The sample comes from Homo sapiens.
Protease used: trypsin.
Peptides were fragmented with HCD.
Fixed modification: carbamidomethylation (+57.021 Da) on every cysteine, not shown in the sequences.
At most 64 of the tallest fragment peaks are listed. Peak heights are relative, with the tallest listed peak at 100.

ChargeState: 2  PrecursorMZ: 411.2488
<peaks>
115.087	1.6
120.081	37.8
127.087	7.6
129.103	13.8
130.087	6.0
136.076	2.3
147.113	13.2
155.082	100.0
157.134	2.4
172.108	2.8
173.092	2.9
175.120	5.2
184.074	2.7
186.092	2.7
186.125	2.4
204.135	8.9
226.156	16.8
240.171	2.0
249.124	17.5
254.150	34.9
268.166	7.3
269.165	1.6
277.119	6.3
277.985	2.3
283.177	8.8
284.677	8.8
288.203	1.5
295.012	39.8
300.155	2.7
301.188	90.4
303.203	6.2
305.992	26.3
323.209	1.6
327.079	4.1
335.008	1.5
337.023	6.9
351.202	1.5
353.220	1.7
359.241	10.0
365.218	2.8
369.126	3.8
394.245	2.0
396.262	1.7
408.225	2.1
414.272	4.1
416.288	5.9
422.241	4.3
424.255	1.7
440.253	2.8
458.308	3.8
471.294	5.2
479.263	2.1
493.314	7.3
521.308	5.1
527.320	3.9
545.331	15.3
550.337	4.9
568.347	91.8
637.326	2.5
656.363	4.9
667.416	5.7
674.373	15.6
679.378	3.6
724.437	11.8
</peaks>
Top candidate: PGVPGLPGK (high)
Modifications: none
Chemical formula: C38H64N10O10
Calculated mass: 820.4807 Da
Intensity explained: 64%
From protein: Collagen alpha-1(X) chain (COL10A1, Q03692)
Position in protein: 108-116
Protein's organism: Homo sapiens
Observed mass: 820.483 Da
Order not fixed by the main ion series: none
Matched peaks: 155.08 -> b2+ | 568.35 -> y6+ | 301.19 -> y3+ | 254.15 -> b3+ | 226.16 -> a3+ | 129.10 -> y1-H2O+ | 147.11 -> y1+ | 724.44 -> y8+ | 204.14 -> y2+ | 284.68 -> y6++ | 283.18 -> y3-H2O+ | 127.09 -> a2+ | 493.31 -> a6+ | 268.17 -> PGL internal | 130.09 -> y1-NH3+ | 667.42 -> y7+ | 471.29 -> y5+ | 521.31 -> b6+ | 422.24 -> PGLPG internal | 414.27 -> y4+ | 365.22 -> PGLP internal | 186.13 -> y2-H2O+ | 408.23 -> b5+ | 396.26 -> y4-H2O+ | 323.21 -> a4+ | 351.20 -> b4+